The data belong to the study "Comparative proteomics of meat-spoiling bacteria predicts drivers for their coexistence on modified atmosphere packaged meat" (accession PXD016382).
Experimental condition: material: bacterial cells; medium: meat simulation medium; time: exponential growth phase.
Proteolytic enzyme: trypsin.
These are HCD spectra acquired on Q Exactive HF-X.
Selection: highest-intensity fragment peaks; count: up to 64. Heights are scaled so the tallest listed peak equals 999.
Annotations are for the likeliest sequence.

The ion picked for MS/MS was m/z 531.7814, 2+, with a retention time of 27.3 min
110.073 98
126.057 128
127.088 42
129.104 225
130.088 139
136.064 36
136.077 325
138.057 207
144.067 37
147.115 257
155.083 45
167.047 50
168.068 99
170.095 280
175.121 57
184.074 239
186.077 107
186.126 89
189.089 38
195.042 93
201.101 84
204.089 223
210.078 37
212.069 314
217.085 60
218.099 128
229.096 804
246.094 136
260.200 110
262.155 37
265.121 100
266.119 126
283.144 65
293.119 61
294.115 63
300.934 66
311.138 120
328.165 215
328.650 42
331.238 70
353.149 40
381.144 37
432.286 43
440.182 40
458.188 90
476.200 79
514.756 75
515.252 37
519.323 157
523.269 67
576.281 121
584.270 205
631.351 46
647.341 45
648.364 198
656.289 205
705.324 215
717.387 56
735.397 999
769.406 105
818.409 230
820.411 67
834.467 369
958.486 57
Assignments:
147.115 → y1 +K
260.200 → y2 +I
331.238 → y3 +A
432.286 → y4 +T
519.323 → y5 +S
648.364 → y6 +E
735.397 → y7 +S
834.467 → y8 +V
229.096 → b2 +NN
328.165 → b3 +V
129.104 → y1-H2O
130.088 → y1-NH3
717.387 → y7-H2O
212.069 → b2-NH3
311.138 → b3-NH3
201.101 → a2
523.269 → p-NH3++
189.089 → int ST
217.085 → int SE
Plausible peptides:
1. NNVSESTAIK - firm
Modified residues: none | Calculated monoisotopic mass: 1061.5353 Da | Precursor mass error: +12.2 ppm | Share of listed intensity explained: 48% | Backbone bonds with an ion: 8 of 9 | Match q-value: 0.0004 | Observed mass: 1061.548 Da